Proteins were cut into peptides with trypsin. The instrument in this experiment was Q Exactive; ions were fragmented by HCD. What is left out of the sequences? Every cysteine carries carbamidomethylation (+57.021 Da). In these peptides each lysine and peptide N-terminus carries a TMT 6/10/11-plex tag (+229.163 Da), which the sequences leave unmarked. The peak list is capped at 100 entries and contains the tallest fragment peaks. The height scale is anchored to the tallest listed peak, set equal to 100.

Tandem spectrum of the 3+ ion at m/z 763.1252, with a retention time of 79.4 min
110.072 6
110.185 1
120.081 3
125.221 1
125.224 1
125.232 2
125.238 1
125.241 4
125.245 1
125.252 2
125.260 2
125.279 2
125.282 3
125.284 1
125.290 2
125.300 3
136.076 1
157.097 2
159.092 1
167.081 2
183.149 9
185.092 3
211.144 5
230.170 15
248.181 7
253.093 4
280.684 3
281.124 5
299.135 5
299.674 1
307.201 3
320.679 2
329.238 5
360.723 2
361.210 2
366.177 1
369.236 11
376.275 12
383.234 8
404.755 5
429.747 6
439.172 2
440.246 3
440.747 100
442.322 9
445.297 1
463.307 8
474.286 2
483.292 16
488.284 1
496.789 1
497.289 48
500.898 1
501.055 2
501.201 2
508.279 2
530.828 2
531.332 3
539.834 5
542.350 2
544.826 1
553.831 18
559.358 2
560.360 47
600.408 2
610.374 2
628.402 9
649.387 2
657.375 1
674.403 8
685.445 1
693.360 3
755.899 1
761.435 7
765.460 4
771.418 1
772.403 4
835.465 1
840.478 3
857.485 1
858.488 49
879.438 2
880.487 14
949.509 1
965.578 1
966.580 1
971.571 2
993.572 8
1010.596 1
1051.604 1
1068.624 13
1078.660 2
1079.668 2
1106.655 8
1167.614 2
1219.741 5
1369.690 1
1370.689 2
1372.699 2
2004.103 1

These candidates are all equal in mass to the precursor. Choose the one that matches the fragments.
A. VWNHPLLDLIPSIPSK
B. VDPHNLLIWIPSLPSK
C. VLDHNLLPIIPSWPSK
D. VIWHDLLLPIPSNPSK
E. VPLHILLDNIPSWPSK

VIWHDLLLPIPSNPSK, listed as D. Ion types: b and y; matched: 6 for A, 5 for B, 6 for C, 23 for D and 5 for E.

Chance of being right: 99%
Peak identities: 440.747 -> b5++, 858.488 -> y6, 497.289 -> b6++, 560.360 -> y3, 553.831 -> b7++, 230.170 -> cleaved tag, 880.487 -> b5, 1068.624 -> y8, 376.275 -> y1, 628.402 -> b3, 442.322 -> b2, 183.149 -> int. LP-CO, 674.403 -> y4, 993.572 -> b6, 1106.655 -> b7, 383.234 -> b4++, 463.307 -> y2, 761.435 -> y5, 429.747 -> y6++, 110.072 -> Imm-H, 299.135 -> int. PSN, 281.124 -> int. PSN-H2O, 329.238 -> b1, 1219.741 -> b8, 211.144 -> int. LP, 765.460 -> b4, 253.093 -> int. HD, 280.684 -> y3++, 840.478 -> y6-H2O, 185.092 -> int. PS, 971.571 -> y7, 610.374 -> b8++, 1079.668 -> a7 M+1, 600.408 -> a3, 1078.660 -> a7, 167.081 -> int. PS-H2O, 157.097 -> int. PS-CO, 542.350 -> y3-H2O, 439.172 -> int. WHD, 657.375 -> y4-NH3, 159.092 -> Imm-W, 544.826 -> b7-H2O++, 366.177 -> int. HDL, 966.580 -> a6 M+1, 965.578 -> a6, 488.284 -> b6-H2O++, 1051.604 -> y8-NH3, 445.297 -> y2-H2O